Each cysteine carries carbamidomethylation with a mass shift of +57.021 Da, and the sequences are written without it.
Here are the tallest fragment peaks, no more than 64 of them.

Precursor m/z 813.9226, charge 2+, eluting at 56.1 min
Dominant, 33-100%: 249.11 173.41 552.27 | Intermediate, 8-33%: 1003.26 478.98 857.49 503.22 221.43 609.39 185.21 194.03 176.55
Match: SLSAAATAIAAFVGFTE (confidence 60%)
Measured neutral mass: 1625.831 Da
Ion assignments: y2 249.11, y5 552.27, b10 857.49

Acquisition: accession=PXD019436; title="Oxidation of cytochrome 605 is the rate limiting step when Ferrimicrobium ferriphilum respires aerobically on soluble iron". Species of origin: Ferrimicrobium acidiphilum DSM 19497. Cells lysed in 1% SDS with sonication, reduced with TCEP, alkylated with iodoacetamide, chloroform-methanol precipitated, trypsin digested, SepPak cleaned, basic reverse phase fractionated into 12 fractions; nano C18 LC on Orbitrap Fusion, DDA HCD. Recorded for this sample: strain: DSM 19497; material: cells. Proteolytic enzyme: trypsin. Fragmentation by HCD; spectra measured on Orbitrap Fusion.